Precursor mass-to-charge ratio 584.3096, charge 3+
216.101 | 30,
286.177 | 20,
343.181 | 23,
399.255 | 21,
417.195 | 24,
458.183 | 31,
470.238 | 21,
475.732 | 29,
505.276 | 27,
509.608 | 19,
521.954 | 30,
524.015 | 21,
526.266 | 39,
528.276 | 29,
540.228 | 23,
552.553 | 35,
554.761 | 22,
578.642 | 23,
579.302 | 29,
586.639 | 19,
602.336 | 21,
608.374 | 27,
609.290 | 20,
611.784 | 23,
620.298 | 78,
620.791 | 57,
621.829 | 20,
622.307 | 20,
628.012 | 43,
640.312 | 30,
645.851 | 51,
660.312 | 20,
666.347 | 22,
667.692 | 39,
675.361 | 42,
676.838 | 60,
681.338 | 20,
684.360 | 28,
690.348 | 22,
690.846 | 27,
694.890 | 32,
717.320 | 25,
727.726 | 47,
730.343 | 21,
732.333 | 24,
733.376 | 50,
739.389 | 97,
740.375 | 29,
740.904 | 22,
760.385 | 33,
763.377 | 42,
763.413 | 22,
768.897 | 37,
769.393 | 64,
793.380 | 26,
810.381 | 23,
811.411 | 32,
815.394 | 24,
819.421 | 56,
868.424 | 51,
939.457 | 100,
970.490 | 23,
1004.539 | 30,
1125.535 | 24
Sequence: ITAIINWAEVNNQHK
Chance of being right: 99%
Modifications: none | Chemical formula: C78H123N23O23 | Calculated mass: 1749.9162 Da | Precursor mass error: -5.3 ppm | Share of listed intensity explained: 41% | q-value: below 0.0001 | Measured neutral mass: 1749.907 Da
Fragment annotation:
216.101 | 30 (n/a),
286.177 | 20 (b3),
343.181 | 23 (n/a),
399.255 | 21 (b4),
417.195 | 24 (n/a),
458.183 | 31 (n/a),
470.238 | 21 (y8++),
475.732 | 29 (n/a),
505.276 | 27 (n/a),
509.608 | 19 (n/a),
521.954 | 30 (n/a),
524.015 | 21 (n/a),
526.266 | 39 (y4),
528.276 | 29 (n/a),
540.228 | 23 (n/a),
552.553 | 35 (n/a),
554.761 | 22 (y9-NH3++),
578.642 | 23 (prec-NH3+++),
579.302 | 29 (n/a),
586.639 | 19 (n/a),
602.336 | 21 (n/a),
608.374 | 27 (b6-H2O),
609.290 | 20 (n/a),
611.784 | 23 (y10-NH3++),
620.298 | 78 (y10++),
620.791 | 57 (n/a),
621.829 | 20 (n/a),
622.307 | 20 (n/a),
628.012 | 43 (n/a),
640.312 | 30 (y5),
645.851 | 51 (n/a),
660.312 | 20 (n/a),
666.347 | 22 (n/a),
667.692 | 39 (n/a),
675.361 | 42 (n/a),
676.838 | 60 (y11++),
681.338 | 20 (n/a),
684.360 | 28 (n/a),
690.348 | 22 (n/a),
690.846 | 27 (n/a),
694.890 | 32 (n/a),
717.320 | 25 (n/a),
727.726 | 47 (n/a),
730.343 | 21 (n/a),
732.333 | 24 (n/a),
733.376 | 50 (y12++),
739.389 | 97 (y6),
740.375 | 29 (n/a),
740.904 | 22 (n/a),
760.385 | 33 (y13-NH3++),
763.377 | 42 (n/a),
763.413 | 22 (n/a),
768.897 | 37 (y13++),
769.393 | 64 (y13++ iso1),
793.380 | 26 (n/a),
810.381 | 23 (n/a),
811.411 | 32 (n/a),
815.394 | 24 (n/a),
819.421 | 56 (y14++),
868.424 | 51 (y7),
939.457 | 100 (y8),
970.490 | 23 (n/a),
1004.539 | 30 (n/a),
1125.535 | 24 (y9)

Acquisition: Sample from Flavobacterium sp. F52. Digestion enzyme: trypsin. The data come from Orbitrap Fusion.